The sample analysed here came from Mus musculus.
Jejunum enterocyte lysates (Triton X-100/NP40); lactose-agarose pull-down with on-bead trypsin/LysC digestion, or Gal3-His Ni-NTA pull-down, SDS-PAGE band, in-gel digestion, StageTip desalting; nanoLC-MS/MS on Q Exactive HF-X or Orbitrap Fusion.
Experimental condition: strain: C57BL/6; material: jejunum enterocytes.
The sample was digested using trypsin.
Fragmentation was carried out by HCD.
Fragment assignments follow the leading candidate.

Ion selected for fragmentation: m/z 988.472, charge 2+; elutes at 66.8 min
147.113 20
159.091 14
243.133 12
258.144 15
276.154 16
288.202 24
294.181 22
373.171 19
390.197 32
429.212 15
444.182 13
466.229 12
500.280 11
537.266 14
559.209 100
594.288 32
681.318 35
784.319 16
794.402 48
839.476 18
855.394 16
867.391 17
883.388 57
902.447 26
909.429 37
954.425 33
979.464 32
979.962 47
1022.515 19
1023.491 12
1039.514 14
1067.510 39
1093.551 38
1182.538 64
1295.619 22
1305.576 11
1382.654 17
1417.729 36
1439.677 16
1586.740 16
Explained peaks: 559.209 (b5), 1182.538 (b12), 883.388 (b9), 794.402 (y7), 979.962 (precursor-NH3++), 1067.510 (b11), 1093.551 (y10), 909.429 (y8), 1417.729 (y14), 681.318 (y6), 954.425 (b10), 390.197 (y3), 979.464 (precursor-H2O++), 594.288 (y5), 902.447 (y17++), 1295.619 (b13), 147.113 (y1), 1022.515 (y9), 373.171 (y3-NH3), 1382.654 (b14), 784.319 (b8), 276.154 (y2), 1439.677 (b15), 1586.740 (b16), 855.394 (a9), 258.144 (y2-H2O), 1039.514 (a11), 537.266 (y4), 444.182 (b4)
Best match: GDRDDGPAVAIDLSGFNEK - 0.98
Theoretical neutral mass: 1974.9283 Da; Share of listed intensity explained: 84%; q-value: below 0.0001; Protein match: Plastin-1 (Pls1, Q3V0K9); Location: 312-330; Taxon: Mus musculus; Observed mass: 1974.929 Da; Stretches of unproven order: G1-D2, R3-D4, G6-A8